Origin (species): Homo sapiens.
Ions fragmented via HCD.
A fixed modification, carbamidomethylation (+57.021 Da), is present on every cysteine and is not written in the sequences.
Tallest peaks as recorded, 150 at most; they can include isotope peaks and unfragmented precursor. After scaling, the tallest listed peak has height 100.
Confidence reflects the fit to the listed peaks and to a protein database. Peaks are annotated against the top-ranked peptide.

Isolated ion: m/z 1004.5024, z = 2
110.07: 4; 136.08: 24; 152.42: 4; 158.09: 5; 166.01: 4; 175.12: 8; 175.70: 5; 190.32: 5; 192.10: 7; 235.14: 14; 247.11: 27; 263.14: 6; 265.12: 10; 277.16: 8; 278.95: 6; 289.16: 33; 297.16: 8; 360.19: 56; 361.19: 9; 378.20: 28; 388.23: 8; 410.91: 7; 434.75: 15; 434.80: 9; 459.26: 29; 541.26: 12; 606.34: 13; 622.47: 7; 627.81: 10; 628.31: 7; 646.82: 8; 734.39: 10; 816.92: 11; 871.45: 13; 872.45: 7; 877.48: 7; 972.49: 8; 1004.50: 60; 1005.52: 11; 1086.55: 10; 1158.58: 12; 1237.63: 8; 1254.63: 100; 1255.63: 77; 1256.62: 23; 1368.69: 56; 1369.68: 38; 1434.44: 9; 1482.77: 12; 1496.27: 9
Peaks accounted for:
1254.63: y12
1255.63: y12 M+1
1004.50: precursor²⁺
360.19: b3-H2O
1368.69: y13
1369.68: y13 M+1
289.16: y3
459.26: y5
378.20: b3
247.11: b2-H2O
136.08: immonium Y
1256.62: b11-H2O
235.14: internal-YV-CO
871.45: y8
606.34: y6
541.26: b4
734.39: y7
627.81: y12²⁺
265.12: b2
1086.55: y10
1237.63: y12-NH3
388.23: y4
972.49: y9
175.12: y1
872.45: y8 M+1
628.31: y12²⁺ M+1
263.14: internal-YV
158.09: y1-NH3
110.07: immonium H
Candidate sequences:
1. YTIYVNPANTHQFAVGGR (0.99)
Modified residues: none | Chemical formula: C91H134N26O26 | Matched intensity: 80% | Backbone bonds with an ion: 14 of 17 | Source protein: DDB1- and CUL4-associated factor 8 (DCAF8, Q5TAQ9) | Order taken from the database: Y1-T2, P7-A8